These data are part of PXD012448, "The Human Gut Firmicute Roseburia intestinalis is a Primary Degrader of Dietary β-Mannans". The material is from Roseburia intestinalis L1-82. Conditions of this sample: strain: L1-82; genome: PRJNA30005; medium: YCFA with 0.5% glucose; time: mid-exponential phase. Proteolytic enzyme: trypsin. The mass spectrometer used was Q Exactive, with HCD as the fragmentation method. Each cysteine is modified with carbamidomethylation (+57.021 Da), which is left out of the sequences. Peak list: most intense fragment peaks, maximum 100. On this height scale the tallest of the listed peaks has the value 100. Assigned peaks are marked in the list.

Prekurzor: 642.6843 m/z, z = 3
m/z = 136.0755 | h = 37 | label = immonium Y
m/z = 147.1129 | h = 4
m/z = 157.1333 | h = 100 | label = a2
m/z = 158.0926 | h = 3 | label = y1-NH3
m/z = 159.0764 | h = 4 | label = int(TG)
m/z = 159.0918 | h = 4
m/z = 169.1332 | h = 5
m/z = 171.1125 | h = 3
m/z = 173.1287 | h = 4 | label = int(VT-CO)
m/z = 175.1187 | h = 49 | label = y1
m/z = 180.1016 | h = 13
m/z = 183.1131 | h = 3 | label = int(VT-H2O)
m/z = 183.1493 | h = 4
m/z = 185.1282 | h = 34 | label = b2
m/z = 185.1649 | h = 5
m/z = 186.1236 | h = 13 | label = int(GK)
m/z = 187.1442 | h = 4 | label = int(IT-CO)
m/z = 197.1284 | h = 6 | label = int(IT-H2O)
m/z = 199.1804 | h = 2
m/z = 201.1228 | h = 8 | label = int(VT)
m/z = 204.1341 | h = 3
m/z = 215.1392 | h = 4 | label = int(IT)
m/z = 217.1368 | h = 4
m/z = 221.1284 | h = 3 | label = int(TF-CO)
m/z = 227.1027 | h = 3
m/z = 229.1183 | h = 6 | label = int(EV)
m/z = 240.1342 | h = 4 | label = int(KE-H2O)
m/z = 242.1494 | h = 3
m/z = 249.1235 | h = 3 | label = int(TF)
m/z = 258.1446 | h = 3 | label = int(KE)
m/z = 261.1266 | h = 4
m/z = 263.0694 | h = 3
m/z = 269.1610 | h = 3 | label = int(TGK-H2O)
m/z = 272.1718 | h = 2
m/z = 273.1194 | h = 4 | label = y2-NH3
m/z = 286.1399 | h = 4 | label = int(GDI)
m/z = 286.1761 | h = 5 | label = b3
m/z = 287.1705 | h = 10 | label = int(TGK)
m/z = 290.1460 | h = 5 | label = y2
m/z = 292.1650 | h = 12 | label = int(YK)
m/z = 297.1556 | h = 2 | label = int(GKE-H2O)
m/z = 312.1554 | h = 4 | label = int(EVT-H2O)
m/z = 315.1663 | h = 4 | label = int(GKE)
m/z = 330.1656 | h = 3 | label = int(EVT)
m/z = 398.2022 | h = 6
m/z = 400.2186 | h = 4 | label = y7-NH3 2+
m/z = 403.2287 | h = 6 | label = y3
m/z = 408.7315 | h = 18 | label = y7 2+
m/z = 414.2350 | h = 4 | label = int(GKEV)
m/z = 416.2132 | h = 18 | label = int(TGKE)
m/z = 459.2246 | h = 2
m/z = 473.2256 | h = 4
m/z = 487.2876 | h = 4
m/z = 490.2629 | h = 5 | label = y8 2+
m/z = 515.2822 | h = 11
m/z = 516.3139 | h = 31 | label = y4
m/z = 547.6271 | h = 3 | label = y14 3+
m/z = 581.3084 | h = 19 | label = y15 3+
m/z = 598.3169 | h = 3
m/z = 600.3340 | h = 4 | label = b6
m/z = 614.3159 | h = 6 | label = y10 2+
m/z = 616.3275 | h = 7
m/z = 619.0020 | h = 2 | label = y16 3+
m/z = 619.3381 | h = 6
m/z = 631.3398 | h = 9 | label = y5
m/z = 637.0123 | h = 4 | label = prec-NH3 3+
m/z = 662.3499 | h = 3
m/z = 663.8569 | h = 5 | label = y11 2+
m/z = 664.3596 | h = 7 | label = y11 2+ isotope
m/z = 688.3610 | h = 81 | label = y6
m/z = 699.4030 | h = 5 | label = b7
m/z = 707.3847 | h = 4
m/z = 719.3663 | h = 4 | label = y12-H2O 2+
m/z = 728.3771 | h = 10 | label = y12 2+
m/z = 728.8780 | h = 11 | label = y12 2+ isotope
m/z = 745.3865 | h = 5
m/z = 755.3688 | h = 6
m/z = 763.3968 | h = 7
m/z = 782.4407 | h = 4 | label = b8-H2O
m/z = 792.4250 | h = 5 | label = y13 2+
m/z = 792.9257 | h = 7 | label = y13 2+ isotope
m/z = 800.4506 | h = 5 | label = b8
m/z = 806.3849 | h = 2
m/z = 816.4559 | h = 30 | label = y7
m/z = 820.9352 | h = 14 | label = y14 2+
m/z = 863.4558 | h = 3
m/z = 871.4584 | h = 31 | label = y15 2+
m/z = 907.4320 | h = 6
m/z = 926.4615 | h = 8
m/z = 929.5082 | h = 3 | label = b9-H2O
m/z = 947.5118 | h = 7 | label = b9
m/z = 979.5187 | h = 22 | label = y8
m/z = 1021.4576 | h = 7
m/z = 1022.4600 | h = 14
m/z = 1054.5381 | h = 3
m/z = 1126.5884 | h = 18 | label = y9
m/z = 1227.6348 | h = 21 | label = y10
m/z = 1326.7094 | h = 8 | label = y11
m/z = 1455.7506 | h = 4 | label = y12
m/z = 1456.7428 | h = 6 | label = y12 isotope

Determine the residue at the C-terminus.
R = arginine.

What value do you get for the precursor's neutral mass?
Take the m/z, subtract 1.00728, multiply what remains by 3, and you get 1925.031 Da.

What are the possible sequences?
AITGKEVTFYKGDILDR
Confidence: very strong, 99%